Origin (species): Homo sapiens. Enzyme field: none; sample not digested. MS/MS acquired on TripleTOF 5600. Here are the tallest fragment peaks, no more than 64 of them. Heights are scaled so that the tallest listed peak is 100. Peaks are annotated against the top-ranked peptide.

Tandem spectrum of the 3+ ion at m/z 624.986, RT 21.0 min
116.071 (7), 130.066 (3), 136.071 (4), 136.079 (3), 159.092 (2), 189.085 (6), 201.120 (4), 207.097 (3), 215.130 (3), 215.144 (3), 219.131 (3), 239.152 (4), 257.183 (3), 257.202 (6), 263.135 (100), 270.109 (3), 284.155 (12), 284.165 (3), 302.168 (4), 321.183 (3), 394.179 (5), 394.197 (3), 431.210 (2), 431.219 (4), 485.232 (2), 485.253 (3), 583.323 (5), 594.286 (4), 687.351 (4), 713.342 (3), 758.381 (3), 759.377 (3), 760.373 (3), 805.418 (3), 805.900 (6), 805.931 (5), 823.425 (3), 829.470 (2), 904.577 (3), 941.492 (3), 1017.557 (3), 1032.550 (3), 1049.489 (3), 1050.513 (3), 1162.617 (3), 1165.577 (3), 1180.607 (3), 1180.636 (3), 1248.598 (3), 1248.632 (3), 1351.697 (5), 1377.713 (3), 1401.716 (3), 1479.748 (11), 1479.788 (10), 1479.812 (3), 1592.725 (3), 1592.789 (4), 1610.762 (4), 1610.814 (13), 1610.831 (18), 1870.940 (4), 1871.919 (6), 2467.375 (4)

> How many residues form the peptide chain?
Residue count: 16.

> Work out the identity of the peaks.
263.14 y2, 394.18 y3, 1050.51 y9, 189.09 b2, 302.17 b3, 431.21 b4, 594.29 b5, 823.43 b7, 1351.70 b12, 1479.79 b13, 1610.81 b14, 805.90 b14++, 713.34 y12-NH3++, 284.17 b3-H2O, 805.42 b7-H2O, 1592.79 b14-H2O

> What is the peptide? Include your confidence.
STLEYKTTKADIQMPF
Confidence in the match: 99%

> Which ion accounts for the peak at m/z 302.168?
The peak at m/z 302.168 is b3: the first 3 residues (STL), charge 1+.

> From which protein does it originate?
CD166 antigen (ALCAM, Q13740), residues 203 to 218.

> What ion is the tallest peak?
Ion: y2. m/z: 263.135. Corresponds to the last 2 residues (PF), charge 1+.